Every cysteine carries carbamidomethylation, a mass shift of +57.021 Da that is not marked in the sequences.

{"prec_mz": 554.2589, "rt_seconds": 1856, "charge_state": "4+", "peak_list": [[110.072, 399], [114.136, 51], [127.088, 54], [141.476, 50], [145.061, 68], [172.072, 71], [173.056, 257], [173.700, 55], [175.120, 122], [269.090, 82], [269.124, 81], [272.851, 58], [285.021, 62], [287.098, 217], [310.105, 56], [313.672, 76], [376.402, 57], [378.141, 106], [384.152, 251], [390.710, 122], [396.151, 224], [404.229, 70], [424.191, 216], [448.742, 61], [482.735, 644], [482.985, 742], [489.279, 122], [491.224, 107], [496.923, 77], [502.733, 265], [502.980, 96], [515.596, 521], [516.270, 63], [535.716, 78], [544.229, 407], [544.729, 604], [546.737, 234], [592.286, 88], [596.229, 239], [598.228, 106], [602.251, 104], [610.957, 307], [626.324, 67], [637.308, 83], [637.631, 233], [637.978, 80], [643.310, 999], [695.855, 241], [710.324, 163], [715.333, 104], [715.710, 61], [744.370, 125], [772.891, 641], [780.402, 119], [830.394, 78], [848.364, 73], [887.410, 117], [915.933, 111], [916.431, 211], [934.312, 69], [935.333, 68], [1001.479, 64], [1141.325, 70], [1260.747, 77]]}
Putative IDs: {"DGNPGNDGPPGRDGQPGHKGER": "99%"}
PTMs: none
Calculated monoisotopic mass: 2212.9958 Da
Intensity explained: 60%
Backbone bonds with an ion: 13 of 21
Protein's organism: Homo sapiens
Stretches of unproven order: D1-G2, P10-Q15, P16-G17, K19-G20
Annotation: 110.072 [imm(H)] | 145.061 [a(2)+] | 172.072 [int(GN)] | 173.056 [b(2)+] | 175.120 [y(1)+] | 269.090 [b(3)-H2O+] | 269.124 [int(GNP)] | 287.098 [b(3)+] | 313.672 [y(5)++] | 384.152 [b(4)+] | 390.710 [y(7)++] | 482.735 [y(19)++++] | 482.985 [y(19)++++ M+1] | 489.279 [y(4)+] | 515.596 [y(15)+++] | 610.957 [y(18)+++] | 637.631 [b(20)+++] | 643.310 [y(19)+++] | 695.855 [y(13)++] | 744.370 [y(14)++] | 772.891 [y(15)++] | 780.402 [y(7)+] | 830.394 [y(16)++] | 887.410 [y(17)++] | 915.933 [y(18)++] | 916.431 [y(18)++ M+1]

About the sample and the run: Sampled organism(s): Homo sapiens. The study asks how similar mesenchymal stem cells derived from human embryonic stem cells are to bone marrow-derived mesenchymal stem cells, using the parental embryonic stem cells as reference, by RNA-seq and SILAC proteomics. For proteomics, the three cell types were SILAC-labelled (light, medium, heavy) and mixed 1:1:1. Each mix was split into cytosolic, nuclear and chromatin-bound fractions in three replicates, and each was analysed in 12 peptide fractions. The proteins underwent trypsin digestion. These are HCD spectra.